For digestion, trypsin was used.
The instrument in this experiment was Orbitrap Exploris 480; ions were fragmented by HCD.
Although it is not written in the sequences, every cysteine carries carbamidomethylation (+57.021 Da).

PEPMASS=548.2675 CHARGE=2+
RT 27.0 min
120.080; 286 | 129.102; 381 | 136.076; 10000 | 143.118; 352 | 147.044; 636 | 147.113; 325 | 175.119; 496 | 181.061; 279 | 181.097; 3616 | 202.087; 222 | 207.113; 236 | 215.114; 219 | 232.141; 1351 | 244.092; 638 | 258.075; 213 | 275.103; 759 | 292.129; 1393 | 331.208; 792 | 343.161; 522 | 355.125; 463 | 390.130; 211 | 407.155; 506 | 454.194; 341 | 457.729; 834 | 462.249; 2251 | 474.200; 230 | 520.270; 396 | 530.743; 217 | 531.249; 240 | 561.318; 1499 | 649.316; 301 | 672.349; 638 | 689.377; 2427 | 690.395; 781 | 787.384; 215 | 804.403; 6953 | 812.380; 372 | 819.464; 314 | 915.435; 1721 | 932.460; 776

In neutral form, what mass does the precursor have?
1094.520 Da, which is the difference m/z − 1.00728 multiplied by 2.

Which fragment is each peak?
175.119 y1 +R; 232.141 y2 +G; 331.208 y3 +V; 462.249 y4 +M; 561.318 y5 +V; 689.377 y6 +Q; 804.403 y7 +D; 932.460 y8 +Q; 292.129 b2 +YQ; 407.155 b3 +D; 215.114 y2-NH3; 672.349 y6-NH3; 787.384 y7-NH3; 915.435 y8-NH3; 457.729 y8-H2O++; 275.103 b2-NH3; 390.130 b3-NH3; 244.092 int QD; 343.161 int DQV; 474.200 int DQVM; 136.076 immonium Y

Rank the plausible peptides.
YQDQVMVGR 99%